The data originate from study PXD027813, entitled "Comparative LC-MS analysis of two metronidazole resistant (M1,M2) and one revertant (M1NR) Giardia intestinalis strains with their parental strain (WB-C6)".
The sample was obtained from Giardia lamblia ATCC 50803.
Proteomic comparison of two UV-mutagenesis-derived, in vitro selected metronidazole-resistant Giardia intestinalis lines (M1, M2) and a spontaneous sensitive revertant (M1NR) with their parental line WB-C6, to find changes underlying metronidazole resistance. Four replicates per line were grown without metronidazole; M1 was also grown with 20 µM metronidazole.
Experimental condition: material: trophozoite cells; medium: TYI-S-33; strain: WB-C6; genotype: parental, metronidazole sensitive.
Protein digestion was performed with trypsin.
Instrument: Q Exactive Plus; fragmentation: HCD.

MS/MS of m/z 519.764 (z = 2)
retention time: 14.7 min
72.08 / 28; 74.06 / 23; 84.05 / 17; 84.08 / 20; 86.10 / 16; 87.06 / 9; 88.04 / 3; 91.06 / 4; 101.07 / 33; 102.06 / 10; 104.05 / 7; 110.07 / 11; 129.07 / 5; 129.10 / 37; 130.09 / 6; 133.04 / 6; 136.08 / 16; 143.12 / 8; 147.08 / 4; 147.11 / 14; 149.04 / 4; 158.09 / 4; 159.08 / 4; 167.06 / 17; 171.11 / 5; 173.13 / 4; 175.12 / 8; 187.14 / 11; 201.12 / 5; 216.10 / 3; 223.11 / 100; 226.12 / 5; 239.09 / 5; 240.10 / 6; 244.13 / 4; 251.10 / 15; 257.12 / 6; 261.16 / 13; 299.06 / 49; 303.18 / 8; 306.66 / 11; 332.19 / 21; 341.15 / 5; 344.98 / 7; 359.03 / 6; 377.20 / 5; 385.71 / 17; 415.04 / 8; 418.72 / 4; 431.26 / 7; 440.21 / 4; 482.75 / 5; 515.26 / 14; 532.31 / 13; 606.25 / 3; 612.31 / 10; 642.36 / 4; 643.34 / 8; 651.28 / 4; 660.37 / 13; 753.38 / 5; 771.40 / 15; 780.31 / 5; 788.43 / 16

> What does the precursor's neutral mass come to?
It is 1037.513 Da, since (m/z − 1.00728) × 2 gives that value.

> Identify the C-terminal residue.
Lysine, written K.

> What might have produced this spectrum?
SYQQTVANK
Assignment confidence: 99%

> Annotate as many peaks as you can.
72.08 [imm V], 74.06 [imm T], 84.05 [imm Q-NH3], 84.08 [imm K-NH3], 87.06 [imm N], 101.07 [imm Q], 129.10 [y1-H2O], 130.09 [y1-NH3], 136.08 [imm Y], 143.12 [internal-VA-CO], 147.11 [y1], 171.11 [internal-VA], 173.13 [internal-TV-CO], 201.12 [internal-TV], 223.11 [a2], 244.13 [y2-NH3], 251.10 [b2], 257.12 [internal-QQ], 261.16 [y2], 332.19 [y3], 385.71 [y7-H2O++], 431.26 [y4], 532.31 [y5], 642.36 [y6-H2O], 643.34 [y6-NH3], 660.37 [y6], 771.40 [y7-NH3], 788.43 [y7]

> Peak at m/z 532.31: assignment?
You are looking at y5 at m/z 532.31, which corresponds to the last 5 residues (TVANK), charge 1+.

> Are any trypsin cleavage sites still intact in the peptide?
None present.

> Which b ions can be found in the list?
b2.